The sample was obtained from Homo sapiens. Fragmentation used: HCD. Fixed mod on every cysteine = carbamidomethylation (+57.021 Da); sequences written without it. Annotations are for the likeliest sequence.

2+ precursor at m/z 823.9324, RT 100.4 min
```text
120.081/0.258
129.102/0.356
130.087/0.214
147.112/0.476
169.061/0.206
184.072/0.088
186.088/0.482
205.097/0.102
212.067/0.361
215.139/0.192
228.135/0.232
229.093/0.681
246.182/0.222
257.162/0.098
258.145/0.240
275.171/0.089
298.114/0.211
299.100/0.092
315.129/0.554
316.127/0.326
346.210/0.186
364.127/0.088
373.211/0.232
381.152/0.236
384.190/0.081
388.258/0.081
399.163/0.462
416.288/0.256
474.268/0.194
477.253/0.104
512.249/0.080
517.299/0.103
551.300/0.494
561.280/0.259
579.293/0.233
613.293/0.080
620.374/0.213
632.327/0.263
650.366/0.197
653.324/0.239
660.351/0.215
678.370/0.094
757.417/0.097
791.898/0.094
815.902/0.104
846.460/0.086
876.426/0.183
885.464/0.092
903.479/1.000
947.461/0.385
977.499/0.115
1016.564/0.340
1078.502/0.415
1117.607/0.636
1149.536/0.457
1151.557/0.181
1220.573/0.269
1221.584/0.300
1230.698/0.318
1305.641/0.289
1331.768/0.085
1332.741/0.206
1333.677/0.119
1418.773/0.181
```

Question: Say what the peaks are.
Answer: y8 903.479 | b2 229.093 | y10 1117.607 | y1 147.112 | b4-18 399.163 | b2-17 212.067 | y1-18 129.102 | y9 1016.564 | b3 316.127 | y11 1230.698 | y5 632.327 | y2-17 258.145 | internal-TIGT 373.211 | y1-17 130.087 | b3-18 298.114 | internal-TL 215.139 | y13 1418.773 | y4 517.299 | y2-18 257.162 | b3-17 299.100 | y8-18 885.464 | y2 275.171 | y7 846.460 | y3 388.258 | b5-18 512.249 | b6-18 613.293

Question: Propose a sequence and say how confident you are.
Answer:
- NNSTLTIGTIDEIQK	near certain, 99%

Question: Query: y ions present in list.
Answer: y1, y2, y3, y4, y5, y7, y8, y9, y10, y11 and y13.

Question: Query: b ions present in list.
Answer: b2 and b3.

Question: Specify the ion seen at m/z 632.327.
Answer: Identity of m/z 632.327: y5 - the last 5 residues (DEIQK), charge 1+.

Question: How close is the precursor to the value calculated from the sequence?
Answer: Since the calculated m/z is 823.9334, the error works out to -1.2 ppm.